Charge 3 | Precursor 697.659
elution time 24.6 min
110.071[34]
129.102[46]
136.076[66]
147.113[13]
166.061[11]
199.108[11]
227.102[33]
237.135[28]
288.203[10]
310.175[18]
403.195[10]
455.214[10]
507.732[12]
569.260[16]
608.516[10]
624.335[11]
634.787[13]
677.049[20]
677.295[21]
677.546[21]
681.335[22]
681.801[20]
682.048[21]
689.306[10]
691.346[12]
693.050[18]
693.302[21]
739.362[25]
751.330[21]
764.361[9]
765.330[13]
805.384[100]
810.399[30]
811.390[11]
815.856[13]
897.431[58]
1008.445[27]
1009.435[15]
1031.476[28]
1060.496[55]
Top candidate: VHPEIDNPEYSADSNIYK
Chance of being right: 99%
Alternatives: n/a
Molecular formula: C92H135N23O33 | Calculated monoisotopic mass: 2089.9593 Da | Explained intensity: 67% | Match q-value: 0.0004 | Measured neutral mass: 2089.955 Da | Cleavage: one end was not made by the enzyme
Labelled peaks: 805.384 = b7; 136.076 = imm(Y); 897.431 = y8; 1060.496 = y9; 129.102 = y1-H2O; 110.071 = imm(H); 227.102 = PE internal; 810.399 = y7; 237.135 = b2; 1031.476 = b9; 739.362 = y6; 310.175 = y2; 569.260 = PEIDN internal; 147.113 = y1; 634.787 = y11-H2O++; 691.346 = b6; 507.732 = b9-NH3++; 624.335 = y5; 199.108 = PE-CO internal; 403.195 = b7++; 455.214 = PEID internal

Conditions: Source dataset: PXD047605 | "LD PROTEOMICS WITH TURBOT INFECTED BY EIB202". organism=Scophthalmus maximus. Recorded for this sample: material: liver lipid droplets; time: 48 hours post-injection; treatment: PBS injection (control). The protein sample was treated with trypsin for digestion. Recorded with HCD fragmentation (instrument: Q Exactive HF).